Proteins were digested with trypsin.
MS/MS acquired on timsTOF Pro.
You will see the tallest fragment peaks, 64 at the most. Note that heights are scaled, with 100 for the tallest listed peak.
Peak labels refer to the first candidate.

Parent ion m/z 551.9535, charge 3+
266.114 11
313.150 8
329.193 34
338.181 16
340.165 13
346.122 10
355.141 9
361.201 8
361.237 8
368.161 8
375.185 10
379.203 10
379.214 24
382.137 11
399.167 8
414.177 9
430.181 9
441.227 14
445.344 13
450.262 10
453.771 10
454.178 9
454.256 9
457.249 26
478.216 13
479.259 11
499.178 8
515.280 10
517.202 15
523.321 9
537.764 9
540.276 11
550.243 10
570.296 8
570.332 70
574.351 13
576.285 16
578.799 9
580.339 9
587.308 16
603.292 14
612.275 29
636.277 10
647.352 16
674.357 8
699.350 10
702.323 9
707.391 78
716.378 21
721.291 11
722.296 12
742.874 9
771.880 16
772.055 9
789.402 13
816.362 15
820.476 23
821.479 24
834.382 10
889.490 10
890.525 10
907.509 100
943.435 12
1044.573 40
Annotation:
329.193,y3
338.181,internal HSL
368.161,internal GFY
454.256,y8²⁺
457.249,y4
517.202,internal YEHS
570.332,y5
578.799,y10-NH3²⁺
587.308,y10²⁺
707.391,y6
816.362,b7-H2O
820.476,y7
834.382,b7
889.490,y8-H2O
907.509,y8
1044.573,y9
Proposed sequence: LGFYEHSLHLQPGR 99%
Modifications: none | Monoisotopic mass: 1652.8423 Da | Error: -2.2 ppm | Share of listed intensity explained: 46% | Bonds covered: 8 of 13 | Source protein: Inter-alpha-trypsin inhibitor heavy chain H2 (LOC106576198, A0A1S3N022) | Protein positions: 182-195 | Precursor neutral mass: 1652.839 Da | Stretches of unproven order: L1-Y4, P12-R14